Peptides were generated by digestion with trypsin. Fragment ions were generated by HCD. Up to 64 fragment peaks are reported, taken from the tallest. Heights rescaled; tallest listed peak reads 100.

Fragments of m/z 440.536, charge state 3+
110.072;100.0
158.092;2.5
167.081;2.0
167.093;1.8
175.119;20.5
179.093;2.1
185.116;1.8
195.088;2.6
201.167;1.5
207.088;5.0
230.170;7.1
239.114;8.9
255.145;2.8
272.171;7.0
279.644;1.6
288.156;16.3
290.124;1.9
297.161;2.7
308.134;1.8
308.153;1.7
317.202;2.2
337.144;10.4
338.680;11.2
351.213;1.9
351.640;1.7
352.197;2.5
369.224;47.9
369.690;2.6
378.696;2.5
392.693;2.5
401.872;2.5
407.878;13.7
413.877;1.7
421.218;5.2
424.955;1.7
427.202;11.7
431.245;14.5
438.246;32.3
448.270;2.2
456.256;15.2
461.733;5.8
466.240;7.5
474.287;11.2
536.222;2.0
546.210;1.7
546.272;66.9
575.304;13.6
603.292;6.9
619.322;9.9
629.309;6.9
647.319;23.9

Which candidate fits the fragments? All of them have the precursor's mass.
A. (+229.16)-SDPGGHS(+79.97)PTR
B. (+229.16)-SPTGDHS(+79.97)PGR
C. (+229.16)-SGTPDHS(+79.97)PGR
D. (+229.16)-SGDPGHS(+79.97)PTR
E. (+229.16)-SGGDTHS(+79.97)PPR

E, namely (+229.16)-SGGDTHS(+79.97)PPR. Match counts for b and y ions: 2 for A, 2 for B, 2 for C, 2 for D and 11 for E.

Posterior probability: 0.99
Fragment assignments:
175.119: y1
272.171: y2
369.224: y3
185.116: y3++
536.222: y4
337.144: y5++
317.202: b1
431.245: b3
546.272: b4
647.319: b5
392.693: b6++
158.092: y1-NH3
255.145: y2-NH3
351.213: y3-H2O
352.197: y3-NH3
438.246: y4-H3PO4
575.304: y5-H3PO4
288.156: y5-H3PO4++
338.680: y6-H3PO4++
629.309: b5-H2O
427.202: b7-H3PO4++
619.322: a5
407.878: parent-H3PO4+++
239.114: internal-TH
110.072: immonium H
230.170: intact tag